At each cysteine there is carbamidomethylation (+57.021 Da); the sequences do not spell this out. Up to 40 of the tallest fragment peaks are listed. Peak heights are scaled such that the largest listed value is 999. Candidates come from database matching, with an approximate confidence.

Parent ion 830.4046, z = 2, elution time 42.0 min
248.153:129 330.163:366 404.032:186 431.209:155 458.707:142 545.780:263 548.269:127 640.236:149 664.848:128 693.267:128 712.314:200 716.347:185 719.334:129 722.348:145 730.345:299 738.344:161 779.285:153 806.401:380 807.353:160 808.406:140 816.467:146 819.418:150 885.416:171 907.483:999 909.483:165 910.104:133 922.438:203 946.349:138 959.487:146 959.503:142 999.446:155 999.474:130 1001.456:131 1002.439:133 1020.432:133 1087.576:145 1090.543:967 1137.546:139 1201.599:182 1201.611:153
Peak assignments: y9 = 959.503 | y10 = 1087.576 | y11 = 1201.611 | y13^2 = 730.345 | b3 = 330.163
Candidate: SIEENQADIEAALEK [good]
Mods: none
Chemical formula: C69H114N18O29
Calculated mass: 1658.7999 Da
Share of listed intensity explained: 13%
Backbone bonds with an ion: 5 of 14
From protein: Chromosome partition protein Smc (NEF87_001192, A0ABY6HPT7)
Residues: 876-890
Species: Candidatus Lokiarchaeum
Observed mass: 1658.795 Da
Residues the ladder does not order: S1-I2, A7-K15

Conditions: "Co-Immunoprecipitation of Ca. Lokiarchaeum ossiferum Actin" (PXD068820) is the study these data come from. Organism(s): Candidatus Lokiarchaeum ossiferum. The study asks which proteins interact with the archaeal actin homologue (Lokiactin) in the Asgard archaeon Candidatus Lokiarchaeum ossiferum, as part of work on actin-dependent protrusion dynamics and crawling motility. Formaldehyde-crosslinked enrichment cultures were lysed, and Lokiactin complexes were immunoprecipitated with an anti-Lokiactin antibody, with IgG beads as the negative control, in replicate pull-downs. Conditions of this sample: material: formaldehyde-crosslinked cell lysate; treatment: anti-Lokiactin antibody pull-down; extract: immunoprecipitation, on-bead digest. Enzymatic digestion was performed using trypsin. Mass spectrometer: timsTOF HT.